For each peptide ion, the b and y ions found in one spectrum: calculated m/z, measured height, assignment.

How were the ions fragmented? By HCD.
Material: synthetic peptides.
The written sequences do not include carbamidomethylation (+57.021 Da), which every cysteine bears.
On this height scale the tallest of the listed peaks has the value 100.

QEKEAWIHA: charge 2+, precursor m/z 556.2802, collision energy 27
227.114(100) <y2>
258.108(9) <b2>
340.198(17) <y3>
427.730(19) <y7 2+>
511.756(49) <b8 2+>
515.246(6) <b4>
526.277(13) <y4>
586.283(6) <b5>
597.314(20) <y5>
726.357(25) <y6>
772.362(6) <b6>
854.452(32) <y7>
885.446(22) <b7>

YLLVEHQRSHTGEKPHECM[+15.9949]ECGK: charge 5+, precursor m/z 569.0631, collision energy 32
147.113(23) <y1>
204.134(28) <y2>
277.155(82) <b2>
364.165(27) <y3>
493.200(19) <y12 3+>
493.208(19) <y4>
582.218(37) <y9 2+>
696.300(49) <y17 3+>
739.297(21) <y12 2+>
741.986(51) <y18 3+>
785.000(100) <y19 3+>
789.821(21) <y13 2+>
818.023(63) <y20 3+>
929.316(16) <y7>
1163.428(15) <y9>

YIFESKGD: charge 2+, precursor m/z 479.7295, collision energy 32
134.045(4) <y1>
191.066(2) <y2>
277.155(23) <b2>
319.161(33) <y3>
341.656(5) <y6 2+>
406.193(65) <y4>
535.236(26) <y5>
682.304(100) <y6>
795.388(9) <y7>

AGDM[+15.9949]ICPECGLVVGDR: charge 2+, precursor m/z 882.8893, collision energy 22
175.119(5) <y1>
244.093(2) <b3>
290.146(2) <y2>
347.167(39) <y3>
391.128(18) <b4>
446.236(29) <y4>
504.212(34) <b5>
545.304(14) <y5>
551.271(1) <y10 2+>
631.287(5) <y11 2+>
658.388(2) <y6>
664.243(54) <b6>
715.410(8) <y7>
761.347(7) <y13 2+>
818.860(4) <y14 2+>
847.371(3) <y15 2+>
875.440(12) <y8>
890.338(6) <b8>
1004.483(2) <y9>
1050.369(4) <b9>
1101.536(100) <y10>
1107.390(1) <b10>
1220.474(7) <b11>
1261.566(56) <y11>
1319.543(14) <b12>
1374.650(8) <y12>
1418.611(16) <b13>
1475.633(1) <b14>
1590.660(2) <b15>

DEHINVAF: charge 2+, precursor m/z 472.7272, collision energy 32
166.086(100) <y1>
237.123(15) <y2>
245.077(1) <b2>
305.135(3) <b5 2+>
336.192(6) <y3>
382.136(41) <b3>
495.220(20) <b4>
609.263(51) <b5>
708.331(25) <b6>
779.368(3) <b7>

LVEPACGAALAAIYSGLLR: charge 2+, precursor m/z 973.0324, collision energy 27
175.119(4) <y1>
213.160(20) <b2>
288.203(3) <y2>
342.202(10) <b3>
401.287(2) <y3>
439.255(2) <b4>
458.309(5) <y4>
510.292(3) <b5>
545.341(12) <y5>
670.323(6) <b6>
708.404(23) <y6>
718.390(3) <y14 2+>
727.344(4) <b7>
798.381(8) <b8>
802.435(100) <y16 2+>
821.488(15) <y7>
866.956(18) <y17 2+>
869.419(6) <b9>
892.525(26) <y8>
963.562(35) <y9>
982.503(5) <b10>
1053.540(4) <b11>
1076.646(25) <y10>
1124.577(2) <b12>
1147.683(22) <y11>
1218.720(7) <y12>
1237.661(2) <b13>
1275.742(24) <y13>
1435.773(12) <y14>
1506.810(5) <y15>
1603.862(20) <y16>
1732.905(2) <y17>

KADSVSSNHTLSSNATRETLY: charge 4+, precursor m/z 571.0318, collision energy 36
182.081(100) <y1>
200.139(7) <b2>
295.165(3) <y2>
315.166(8) <b3>
402.198(2) <b4>
463.720(18) <b9 2+>
484.246(2) <y8 2+>
501.267(6) <b5>
514.244(27) <b10 2+>
570.786(7) <b11 2+>
614.302(8) <b12 2+>
629.305(5) <b18 3+>
657.818(2) <b13 2+>
662.987(3) <b19 3+>
681.357(6) <y5>
714.839(4) <b14 2+>
782.404(10) <y6>
789.374(14) <b8>
847.411(6) <y15 2+>
853.441(6) <y7>
926.433(4) <b9>
943.454(6) <b18 2+>
993.977(3) <b19 2+>
1027.480(3) <b10>